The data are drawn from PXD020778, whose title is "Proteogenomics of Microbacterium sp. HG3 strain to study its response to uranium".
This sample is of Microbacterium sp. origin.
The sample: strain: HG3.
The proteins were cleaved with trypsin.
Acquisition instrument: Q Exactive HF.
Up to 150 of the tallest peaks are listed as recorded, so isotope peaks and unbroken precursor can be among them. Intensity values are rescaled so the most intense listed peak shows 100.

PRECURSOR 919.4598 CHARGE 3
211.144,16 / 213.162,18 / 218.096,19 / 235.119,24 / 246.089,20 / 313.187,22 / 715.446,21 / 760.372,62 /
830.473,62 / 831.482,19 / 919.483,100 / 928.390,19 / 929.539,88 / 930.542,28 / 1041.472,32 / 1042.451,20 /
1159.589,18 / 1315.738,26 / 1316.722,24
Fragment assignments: y7 at 715.446 | y8 at 830.473 | y9 at 929.539 | y13 at 1315.738 | b2 at 235.119 | b8 at 928.390 | b9 at 1041.472 | internal VL at 213.162 | y8 isotope at 831.482 | y9 isotope at 930.542
Ranking:
1. PHSPYSC[Carbamidomethyl]VLWDVDGTIVDASVGILR - fairly high, 90%
Chemical formula: C123H190N32O38S
Precursor mass error: -2.3 ppm
Share of listed intensity explained: 53%
Measured neutral mass: 2755.358 Da
Order not shown by the fragments: P1-H2, S3-V8, W10-V12, D13-I16, A19-R25